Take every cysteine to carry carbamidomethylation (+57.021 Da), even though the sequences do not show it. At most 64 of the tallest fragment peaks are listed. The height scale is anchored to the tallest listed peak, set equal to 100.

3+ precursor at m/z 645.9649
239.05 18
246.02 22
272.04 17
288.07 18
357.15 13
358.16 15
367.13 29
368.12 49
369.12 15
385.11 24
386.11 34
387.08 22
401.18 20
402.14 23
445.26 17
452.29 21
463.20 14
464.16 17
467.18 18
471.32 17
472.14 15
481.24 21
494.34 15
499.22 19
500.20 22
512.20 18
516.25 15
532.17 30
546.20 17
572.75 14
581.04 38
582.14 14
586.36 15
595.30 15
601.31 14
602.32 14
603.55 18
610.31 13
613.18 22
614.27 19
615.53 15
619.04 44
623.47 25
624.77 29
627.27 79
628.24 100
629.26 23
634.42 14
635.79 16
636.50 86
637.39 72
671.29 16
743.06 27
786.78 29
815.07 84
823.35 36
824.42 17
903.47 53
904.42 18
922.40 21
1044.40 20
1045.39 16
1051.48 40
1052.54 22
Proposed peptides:
1. M[Oxidation]CGSGQQAIHFASQEIR, highly likely
Modifications: oxidation on M1
Chemical formula: C79H126N26O27S2
Theoretical neutral mass: 1934.8727 Da
Precursor error: +0.1 ppm
Backbone bonds with an ion: 6 of 16
From protein: Acetyl-CoA C-acetyltransferase (HNR31_003268, A0A7V9Z9J3)
Protein positions: 88-104
Neutral mass: 1934.873 Da
Peak labels:
239.05 18 ?
246.02 22 ?
272.04 17 ?
288.07 18 y2
357.15 13 ?
358.16 15 ?
367.13 29 ?
368.12 49 ?
369.12 15 ?
385.11 24 ?
386.11 34 ?
387.08 22 ?
401.18 20 ?
402.14 23 ?
445.26 17 ?
452.29 21 b4
463.20 14 ?
464.16 17 ?
467.18 18 ?
471.32 17 ?
472.14 15 ?
481.24 21 ?
494.34 15 y8(2+)
499.22 19 ?
500.20 22 ?
512.20 18 ?
516.25 15 ?
532.17 30 ?
546.20 17 ?
572.75 14 ?
581.04 38 ?
582.14 14 ?
586.36 15 y10(2+)
595.30 15 ?
601.31 14 ?
602.32 14 ?
603.55 18 ?
610.31 13 ?
613.18 22 ?
614.27 19 ?
615.53 15 ?
619.04 44 ?
623.47 25 ?
624.77 29 ?
627.27 79 ?
628.24 100 ?
629.26 23 ?
634.42 14 ?
635.79 16 ?
636.50 86 ?
637.39 72 ?
671.29 16 ?
743.06 27 y13(2+)
786.78 29 y14(2+)
815.07 84 y15(2+)
823.35 36 ?
824.42 17 ?
903.47 53 ?
904.42 18 ?
922.40 21 ?
1044.40 20 ?
1045.39 16 ?
1051.48 40 ?
1052.54 22 ?

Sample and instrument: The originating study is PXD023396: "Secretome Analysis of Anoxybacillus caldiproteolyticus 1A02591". The sample comes from Thermaerobacillus caldiproteolyticus. Conditions of this sample: strain: 1A02591; material: culture supernatant (secretome); medium: casein medium (0.3% casein, 0.2% yeast extract, artificial seawater, pH 7.5); time: 12 h growth at 55°C; extract: TCA/acetone precipitated proteins, trypsin digest; genome: JAEILW000000000. Digestion was done with trypsin. Tandem mass spectra were obtained on LTQ Orbitrap Elite by means of CID fragmentation. Fragment masses are of low resolution, good to about 0.5 m/z.